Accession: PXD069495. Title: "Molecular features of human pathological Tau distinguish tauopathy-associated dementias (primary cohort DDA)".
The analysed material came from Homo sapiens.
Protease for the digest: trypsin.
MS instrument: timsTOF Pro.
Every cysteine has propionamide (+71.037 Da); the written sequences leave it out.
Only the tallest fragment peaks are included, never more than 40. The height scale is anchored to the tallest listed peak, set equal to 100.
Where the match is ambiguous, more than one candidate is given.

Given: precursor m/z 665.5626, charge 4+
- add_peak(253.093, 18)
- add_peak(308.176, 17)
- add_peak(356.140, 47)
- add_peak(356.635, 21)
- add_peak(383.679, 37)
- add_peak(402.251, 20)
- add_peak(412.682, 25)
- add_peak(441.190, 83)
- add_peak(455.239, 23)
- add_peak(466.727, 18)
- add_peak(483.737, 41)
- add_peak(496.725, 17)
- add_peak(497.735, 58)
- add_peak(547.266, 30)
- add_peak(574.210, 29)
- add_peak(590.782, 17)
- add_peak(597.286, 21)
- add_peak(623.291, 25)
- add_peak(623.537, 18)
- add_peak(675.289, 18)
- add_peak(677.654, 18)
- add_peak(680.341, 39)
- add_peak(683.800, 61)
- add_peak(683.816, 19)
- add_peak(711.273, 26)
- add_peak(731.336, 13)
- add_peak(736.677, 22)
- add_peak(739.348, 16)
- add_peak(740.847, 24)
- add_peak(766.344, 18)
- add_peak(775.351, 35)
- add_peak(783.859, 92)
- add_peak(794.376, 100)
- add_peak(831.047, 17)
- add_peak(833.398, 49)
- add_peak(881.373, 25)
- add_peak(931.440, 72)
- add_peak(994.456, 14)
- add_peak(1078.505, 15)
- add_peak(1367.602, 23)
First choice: GIHFCHDLVSLCNFHNYDNLR
Match confidence: very high, 99%
Modifications: only the fixed ones
Chemical formula: C117H171N35O33S2
Calculated mass: 2658.2220 Da
Error: -0.3 ppm
Bond coverage: 14 of 20
Organism: Homo sapiens
Annotated peaks:
- add_peak(253.093, 18) <int HD>
- add_peak(308.176, 17) <b3>
- add_peak(356.140, 47) <?>
- add_peak(356.635, 21) <?>
- add_peak(383.679, 37) <b6^2>
- add_peak(402.251, 20) <y3>
- add_peak(412.682, 25) <?>
- add_peak(441.190, 83) <b7^2>
- add_peak(455.239, 23) <b4>
- add_peak(466.727, 18) <?>
- add_peak(483.737, 41) <?>
- add_peak(496.725, 17) <?>
- add_peak(497.735, 58) <b8^2>
- add_peak(547.266, 30) <b9^2>
- add_peak(574.210, 29) <int FCHD>
- add_peak(590.782, 17) <b10^2>
- add_peak(597.286, 21) <?>
- add_peak(623.291, 25) <?>
- add_peak(623.537, 18) <?>
- add_peak(675.289, 18) <y10-NH3^2>
- add_peak(677.654, 18) <y16^3>
- add_peak(680.341, 39) <y5>
- add_peak(683.800, 61) <y10^2>
- add_peak(683.816, 19) <?>
- add_peak(711.273, 26) <?>
- add_peak(731.336, 13) <y11-H2O^2>
- add_peak(736.677, 22) <?>
- add_peak(739.348, 16) <?>
- add_peak(740.847, 24) <?>
- add_peak(766.344, 18) <b6>
- add_peak(775.351, 35) <y12-NH3^2>
- add_peak(783.859, 92) <y12^2>
- add_peak(794.376, 100) <y6>
- add_peak(831.047, 17) <?>
- add_peak(833.398, 49) <y13^2>
- add_peak(881.373, 25) <b7>
- add_peak(931.440, 72) <y7>
- add_peak(994.456, 14) <b8>
- add_peak(1078.505, 15) <y8>
- add_peak(1367.602, 23) <?>